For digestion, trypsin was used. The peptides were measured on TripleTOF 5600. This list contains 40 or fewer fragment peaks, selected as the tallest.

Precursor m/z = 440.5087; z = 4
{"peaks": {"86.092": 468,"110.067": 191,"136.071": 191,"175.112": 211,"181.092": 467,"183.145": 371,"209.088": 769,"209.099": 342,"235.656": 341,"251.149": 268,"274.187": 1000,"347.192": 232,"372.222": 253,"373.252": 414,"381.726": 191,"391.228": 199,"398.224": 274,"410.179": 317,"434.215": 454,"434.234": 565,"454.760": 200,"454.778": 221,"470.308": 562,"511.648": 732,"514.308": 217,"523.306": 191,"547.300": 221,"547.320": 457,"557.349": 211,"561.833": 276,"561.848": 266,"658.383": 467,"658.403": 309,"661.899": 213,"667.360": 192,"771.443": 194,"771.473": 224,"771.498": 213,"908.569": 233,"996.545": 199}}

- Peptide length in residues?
  The peptide has 16 residues.

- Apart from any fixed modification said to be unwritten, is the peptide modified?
  No, none to report.

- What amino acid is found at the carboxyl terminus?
  That is arginine (R).

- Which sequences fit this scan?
  EPPLSLTIHLTSPVVR [0.99]

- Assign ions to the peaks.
  209.088 (b2-18); 235.656 (y4^2+); 251.149 (int. IH); 274.187 (y2); 373.252 (y3); 454.778 (y8^2+); 470.308 (y4); 511.648 (y14^3+); 557.349 (y5); 561.833 (y10^2+); 658.383 (y6); 661.899 (y12^2+); 771.473 (y7)

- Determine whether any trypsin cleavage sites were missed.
  It has none.

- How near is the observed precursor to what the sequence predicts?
  The calculated value is m/z 440.5083, and the resulting error is +1.0 ppm.

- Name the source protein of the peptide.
  Interleukin enhancer-binding factor 3 (ILF3, Q12906), residues 162 to 177.